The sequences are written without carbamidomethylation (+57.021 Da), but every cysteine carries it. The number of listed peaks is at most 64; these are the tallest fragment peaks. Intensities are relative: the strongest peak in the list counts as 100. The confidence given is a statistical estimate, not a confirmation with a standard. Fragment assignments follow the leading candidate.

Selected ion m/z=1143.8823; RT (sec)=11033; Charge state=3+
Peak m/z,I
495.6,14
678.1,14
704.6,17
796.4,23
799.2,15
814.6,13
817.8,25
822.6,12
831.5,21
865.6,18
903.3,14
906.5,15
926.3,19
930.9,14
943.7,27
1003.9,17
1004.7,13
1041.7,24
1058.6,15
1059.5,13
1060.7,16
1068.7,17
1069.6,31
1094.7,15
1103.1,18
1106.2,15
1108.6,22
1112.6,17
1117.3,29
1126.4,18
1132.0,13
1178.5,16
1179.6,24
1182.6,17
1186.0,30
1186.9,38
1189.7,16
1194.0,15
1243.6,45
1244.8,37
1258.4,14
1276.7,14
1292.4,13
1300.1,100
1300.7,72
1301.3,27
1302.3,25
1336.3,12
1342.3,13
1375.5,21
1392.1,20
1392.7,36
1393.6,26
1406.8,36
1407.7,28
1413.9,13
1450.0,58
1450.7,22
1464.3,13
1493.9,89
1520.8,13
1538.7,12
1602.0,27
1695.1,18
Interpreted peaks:
906.5,y7
1108.6,y9
1179.6,y10
1406.8,y13
1112.6,y20(2+)
1186.0,y21(2+)
1243.6,y22(2+)
1300.1,y23(2+)
1392.7,y25(2+)
1450.0,y26(2+)
1493.9,y27(2+)
831.5,b8
1126.4,b21(2+)
1189.7,b11-NH3
1276.7,b12-NH3
1117.3,b21-H2O(2+)
1407.7,y13 13C
Best match: LDTNSDGQLDFSEFLN(deam)LIGGLAMACHDSFLK
Certainty: toss-up, 60%
Could also be: other (toss-up, 40%)
Neutral mass: 3428.625 Da

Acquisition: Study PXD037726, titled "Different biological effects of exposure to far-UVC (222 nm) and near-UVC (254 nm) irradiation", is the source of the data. The origin of the sample is Homo sapiens. Sample conditions: strain: reconstructed human skin (full-thickness, in vitro); material: epidermis; treatment: unirradiated control; time: 0 hour. The proteins underwent trypsin digestion. Fragmentation: CID; instrument: LTQ Orbitrap Velos. Fragment tolerance: 0.5 m/z.